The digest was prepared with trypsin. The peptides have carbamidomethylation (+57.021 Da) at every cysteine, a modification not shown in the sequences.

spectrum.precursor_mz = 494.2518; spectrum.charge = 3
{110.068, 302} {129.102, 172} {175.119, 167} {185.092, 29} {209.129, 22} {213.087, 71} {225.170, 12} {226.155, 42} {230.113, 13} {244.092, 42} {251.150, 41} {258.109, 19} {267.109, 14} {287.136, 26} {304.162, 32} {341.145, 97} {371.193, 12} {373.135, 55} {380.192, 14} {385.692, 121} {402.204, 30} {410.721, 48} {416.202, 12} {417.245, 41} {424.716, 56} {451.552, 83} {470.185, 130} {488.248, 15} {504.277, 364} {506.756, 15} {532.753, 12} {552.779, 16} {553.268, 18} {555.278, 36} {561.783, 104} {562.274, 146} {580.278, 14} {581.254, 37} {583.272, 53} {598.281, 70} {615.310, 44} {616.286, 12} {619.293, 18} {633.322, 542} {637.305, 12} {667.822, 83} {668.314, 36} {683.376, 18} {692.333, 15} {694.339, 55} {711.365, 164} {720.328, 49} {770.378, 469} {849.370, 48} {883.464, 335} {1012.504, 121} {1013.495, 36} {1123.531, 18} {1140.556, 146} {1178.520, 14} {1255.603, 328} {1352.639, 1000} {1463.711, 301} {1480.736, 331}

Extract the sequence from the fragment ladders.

The precursor at m/z 494.2518 with charge 3+ has a neutral mass of 1479.734 Da.

y series (read from the C-terminus; start 19.018, water plus a proton):
y1 175.119: +156.101 = R
y2 304.162: +129.043 = E
y3 417.245: +113.083 = L/I
y4 504.277: +87.032 = S
y5 633.322: +129.045 = E
y6 770.378: +137.056 = H
y7 883.464: +113.086 = L/I
y8 1012.504: +129.040 = E
y9 1140.556: +128.052 = Q
y11 1352.639: +212.083 = a gap, perhaps D + P
From the last y ion up to MH+: 128.10 = K

In the b series, reading runs from the N-terminus and begins at a proton (1.007):
b2 226.155: +225.148 = a gap, perhaps K + P
b 598.281: +372.126 = a gap, left open
b 711.365: +113.084 = L/I

Given the precursor mass, the b ion at 226.155 and the y ion at 1352.639 break bonds that are 97.05 apart: P
Given the precursor mass, the b ion at 226.155 and the y ion at 1140.556 break bonds that are 115.04 apart: D

Match: KPDQELHESIER, calculated mass 1479.732 Da. Telling L from I takes more than these masses.

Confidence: 0.99
Peak labels: y1 at 175.119, internal PD-CO at 185.092, y3^2+ at 209.129, internal PD at 213.087, b2 at 226.155, internal QE-CO at 230.113, internal DQ at 244.092, internal LH at 251.150, internal QE at 258.109, internal HE at 267.109, y2-NH3 at 287.136, y2 at 304.162, internal PDQ at 341.145, internal QEL at 371.193, internal DQE at 373.135, internal ELH at 380.192, y6^2+ at 385.692, b7-NH3^2+ at 416.202, y3 at 417.245, b7^2+ at 424.716, y11^3+ at 451.552, internal PDQE at 470.185, precursor-H2O^3+ at 488.248, y4 at 504.277, y8^2+ at 506.756, b9^2+ at 532.753, y9-H2O^2+ at 561.783, y9-NH3^2+ at 562.274, b5-H2O at 580.278, b5-NH3 at 581.254, internal PDQEL at 583.272, b5 at 598.281, y5-H2O at 615.310, y10-H2O^2+ at 619.293, y5 at 633.322, y11-H2O^2+ at 667.822, y11-NH3^2+ at 668.314, a6 at 683.376, b6-NH3 at 694.339, b6 at 711.365, internal PDQELH at 720.328, y6 at 770.378, y7 at 883.464, y8 at 1012.504, y9-NH3 at 1123.531, y9 at 1140.556, y11 at 1352.639, precursor at 1480.736